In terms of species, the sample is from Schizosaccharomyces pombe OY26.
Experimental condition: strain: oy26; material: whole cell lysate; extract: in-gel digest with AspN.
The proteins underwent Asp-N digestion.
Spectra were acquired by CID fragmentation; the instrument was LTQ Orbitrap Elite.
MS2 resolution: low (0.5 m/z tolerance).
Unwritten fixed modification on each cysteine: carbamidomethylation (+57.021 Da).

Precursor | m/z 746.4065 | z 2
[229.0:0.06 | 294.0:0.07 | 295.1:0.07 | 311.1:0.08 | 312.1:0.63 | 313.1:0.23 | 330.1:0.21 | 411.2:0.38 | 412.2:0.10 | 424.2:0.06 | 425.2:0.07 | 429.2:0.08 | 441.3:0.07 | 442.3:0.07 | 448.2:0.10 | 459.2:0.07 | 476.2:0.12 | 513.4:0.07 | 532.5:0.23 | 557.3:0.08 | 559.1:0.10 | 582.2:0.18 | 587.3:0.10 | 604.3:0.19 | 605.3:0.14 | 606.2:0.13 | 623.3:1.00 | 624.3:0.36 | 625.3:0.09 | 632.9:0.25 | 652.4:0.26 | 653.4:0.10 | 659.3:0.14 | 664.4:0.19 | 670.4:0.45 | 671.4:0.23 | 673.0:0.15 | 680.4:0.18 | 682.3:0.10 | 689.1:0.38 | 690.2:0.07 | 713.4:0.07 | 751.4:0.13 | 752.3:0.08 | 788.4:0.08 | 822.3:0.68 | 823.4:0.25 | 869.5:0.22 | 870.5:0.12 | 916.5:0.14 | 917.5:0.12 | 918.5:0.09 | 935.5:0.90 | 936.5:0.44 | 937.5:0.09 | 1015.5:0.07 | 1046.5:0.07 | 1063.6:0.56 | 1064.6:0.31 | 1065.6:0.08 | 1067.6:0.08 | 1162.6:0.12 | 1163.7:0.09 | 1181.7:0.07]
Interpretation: DLTVKLAKPTNYE (confident, 99%)
Mods: none
Precursor mass error: +0.3 ppm
Precursor neutral mass: 1490.798 Da
Order not fixed by the main ion series: P9-T10
Peaks accounted for:
311.1	y2
425.2	y3
623.3	y5
751.4	y6
822.3	y7
935.5	y8
1063.6	y9
532.5	y9 2+
1162.6	y10
689.1	y12 2+
229.0	b2
330.1	b3
429.2	b4
557.3	b5
670.4	b6
869.5	b8
1067.6	b10
1181.7	b11
673.0	b12 2+
294.0	y2-NH3
459.2	y8-H2O 2+
1046.5	y9-NH3
312.1	b3-H2O
411.2	b4-H2O
652.4	b6-H2O
713.4	a7
412.2	b4-H2O M+1
624.3	y5 M+1
671.4	b6 M+1
752.3	y6 M+1
823.4	y7 M+1
870.5	b8 M+1
936.5	y8 M+1
1064.6	y9 M+1